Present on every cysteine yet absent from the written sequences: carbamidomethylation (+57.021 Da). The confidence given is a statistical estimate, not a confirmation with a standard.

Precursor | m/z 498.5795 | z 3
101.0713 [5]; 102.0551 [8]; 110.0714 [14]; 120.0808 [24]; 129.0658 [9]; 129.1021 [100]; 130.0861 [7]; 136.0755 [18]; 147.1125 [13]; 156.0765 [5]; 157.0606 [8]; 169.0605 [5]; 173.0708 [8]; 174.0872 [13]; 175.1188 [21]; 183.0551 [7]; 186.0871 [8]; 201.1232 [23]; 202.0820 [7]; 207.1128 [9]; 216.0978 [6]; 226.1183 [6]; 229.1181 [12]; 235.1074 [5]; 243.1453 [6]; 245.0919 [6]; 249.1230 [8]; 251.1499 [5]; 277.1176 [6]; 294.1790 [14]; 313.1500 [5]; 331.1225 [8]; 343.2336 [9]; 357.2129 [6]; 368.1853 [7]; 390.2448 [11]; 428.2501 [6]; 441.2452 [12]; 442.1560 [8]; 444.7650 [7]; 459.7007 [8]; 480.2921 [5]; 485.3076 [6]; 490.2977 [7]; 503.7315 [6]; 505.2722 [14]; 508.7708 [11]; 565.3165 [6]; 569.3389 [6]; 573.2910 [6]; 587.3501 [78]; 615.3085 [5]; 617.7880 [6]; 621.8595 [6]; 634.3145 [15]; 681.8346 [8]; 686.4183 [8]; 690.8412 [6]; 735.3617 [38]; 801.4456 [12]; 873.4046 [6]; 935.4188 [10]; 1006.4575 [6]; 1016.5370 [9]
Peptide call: NSFESQDVPTNKK 0.99
Modifications: none
Molecular formula: C63H100N18O24
Error: +0.6 ppm
Explained intensity: 48%
Bond coverage: 8 of 12
From protein: Cardiomyopathy-associated protein 5 (CMYA5, Q8N3K9)
Measured neutral mass: 1492.717 Da
Ion assignments: 147.11 (y1), 490.30 (y4), 587.35 (y5), 294.18 (y5(2+)), 686.42 (y6), 801.45 (y7), 1016.54 (y9), 508.77 (y9(2+)), 573.29 (y10(2+)), 202.08 (b2), 129.10 (y1-H2O), 130.09 (y1-NH3), 569.34 (y5-H2O), 681.83 (y12-NH3(2+)), 174.09 (a2), 313.15 (int(PTN)), 331.12 (int(SQD)), 441.25 (int(PTNK)), 101.07 (imm Q), 102.06 (imm E), 120.08 (imm F)

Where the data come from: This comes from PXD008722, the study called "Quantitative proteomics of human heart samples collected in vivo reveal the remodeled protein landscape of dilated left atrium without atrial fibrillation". The biological material was derived from Homo sapiens. Sample conditions: material: right atrium biopsy; clinical group: mitral valve regurgitation; fraction: 2. Peptides were generated by digestion with trypsin. Setup: Q Exactive, HCD.